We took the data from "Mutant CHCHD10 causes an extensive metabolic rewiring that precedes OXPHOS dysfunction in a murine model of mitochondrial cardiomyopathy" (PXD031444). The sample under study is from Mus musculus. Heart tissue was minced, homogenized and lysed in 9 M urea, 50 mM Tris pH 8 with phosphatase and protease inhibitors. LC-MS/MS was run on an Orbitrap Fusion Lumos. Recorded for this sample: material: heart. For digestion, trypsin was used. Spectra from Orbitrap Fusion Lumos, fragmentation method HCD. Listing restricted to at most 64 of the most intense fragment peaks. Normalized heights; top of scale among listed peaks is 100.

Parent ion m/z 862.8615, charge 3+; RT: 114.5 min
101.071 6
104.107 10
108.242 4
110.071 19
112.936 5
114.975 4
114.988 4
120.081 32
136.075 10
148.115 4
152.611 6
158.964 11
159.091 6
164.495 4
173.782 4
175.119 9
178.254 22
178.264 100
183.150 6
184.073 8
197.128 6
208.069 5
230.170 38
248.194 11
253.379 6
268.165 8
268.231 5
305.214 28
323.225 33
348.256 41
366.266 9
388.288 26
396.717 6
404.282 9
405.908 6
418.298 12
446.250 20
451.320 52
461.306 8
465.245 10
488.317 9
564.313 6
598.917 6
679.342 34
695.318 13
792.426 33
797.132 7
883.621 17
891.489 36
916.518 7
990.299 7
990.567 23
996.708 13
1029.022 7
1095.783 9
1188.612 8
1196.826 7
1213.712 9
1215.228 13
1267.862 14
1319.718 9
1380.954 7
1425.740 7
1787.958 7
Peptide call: (+304.21)-C(+57.02)VDLVVSELATVIK(+304.21)K(+304.21)
Confidence: 99%
Calculated mass: 2585.5648 Da | Mass error: -0.8 ppm | Matched intensity: 34% | Bond coverage: 13 of 14 | Protein match: Dynamin-2 (Dnm2, G3X9G4) | Residues: 427-441 | Organism: Mus musculus | Precursor neutral mass: 2585.563 Da | Residues the ladder does not order: S7-E8
Fragment matches:
305.21 → intact tag
451.32 → y1
465.25 → b1
564.31 → b2
598.92 → y5 2+
679.34 → b3
792.43 → b4
883.62 → y2
891.49 → b5
990.57 → b6
996.71 → y3
1095.78 → y4
1188.61 → b8-H2O
1196.83 → y5
1267.86 → y6
1319.72 → b9
1380.95 → y7